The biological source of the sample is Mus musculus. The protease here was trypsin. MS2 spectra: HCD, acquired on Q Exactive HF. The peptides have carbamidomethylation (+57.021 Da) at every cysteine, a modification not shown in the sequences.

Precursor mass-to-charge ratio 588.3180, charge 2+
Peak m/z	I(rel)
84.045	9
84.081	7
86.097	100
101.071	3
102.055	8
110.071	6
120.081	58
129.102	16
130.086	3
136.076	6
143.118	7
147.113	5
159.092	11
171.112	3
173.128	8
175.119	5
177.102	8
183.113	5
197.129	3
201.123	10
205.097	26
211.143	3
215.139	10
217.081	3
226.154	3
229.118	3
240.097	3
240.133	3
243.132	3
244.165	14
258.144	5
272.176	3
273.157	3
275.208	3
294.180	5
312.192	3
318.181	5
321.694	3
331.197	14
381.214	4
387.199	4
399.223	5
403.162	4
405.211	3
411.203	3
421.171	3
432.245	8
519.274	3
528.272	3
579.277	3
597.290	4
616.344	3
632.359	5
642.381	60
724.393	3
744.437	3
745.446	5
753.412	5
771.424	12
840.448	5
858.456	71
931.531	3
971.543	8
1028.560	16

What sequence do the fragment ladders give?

Since the precursor at m/z 588.3180 has charge 2+, its neutral mass is 1174.621 Da.

y ions read from the C-terminal end; the starting point is water plus a proton (19.018):
y1 147.113: +128.095 = K
y2 244.165: +97.052 = P
y3 331.197: +87.032 = S
y4 432.245: +101.048 = T
y6 642.381: +210.136 = possibly L/I + P (order not shown)
y7 771.424: +129.043 = E
y8 858.456: +87.032 = S
y9 971.543: +113.087 = L/I
y10 1028.560: +57.017 = G
The whole peptide (MH+) lies 147.07 above the last y ion, matching F

Start at 1.007 (a proton) and follow the b series from the N-terminus:
b2 205.097: +204.090 = possibly F + G (order not shown)
b3 318.181: +113.084 = L/I
b4 405.211: +87.030 = S

Reading, N- to C-terminus: FGLSE{210.136}TSPK (unresolved stretches are given as masses). Each L may be isoleucine.

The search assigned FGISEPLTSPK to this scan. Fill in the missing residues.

210.136 = PL (calculated 210.137)
Peptide mass: 1174.623 Da (calculated).

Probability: 0.99
Marked peaks:
  84.05 imm. E-H2O
  84.08 imm. K-NH3
  86.10 imm. L/I
  102.06 imm. E
  120.08 imm. F
  129.10 y1-H2O
  130.09 y1-NH3
  143.12 int(GI-CO)
  147.11 y1
  171.11 int(GI)
  173.13 int(IS-CO)
  177.10 a2
  183.11 int(IS-H2O)
  197.13 int(LT-H2O)
  201.12 int(IS)
  205.10 b2
  211.14 int(PL)
  215.14 int(LT)
  217.08 int(SE)
  226.15 y2-H2O
  240.13 int(GIS-H2O)
  244.17 y2
  258.14 int(GIS)
  294.18 int(PLT-H2O)
  312.19 int(PLT)
  318.18 b3
  321.69 y6++
  331.20 y3
  387.20 b4-H2O
  399.22 int(PLTS)
  405.21 b4
  432.25 y4
  642.38 y6
  753.41 y7-H2O
  771.42 y7
  840.45 y8-H2O
  858.46 y8
  971.54 y9
  1028.56 y10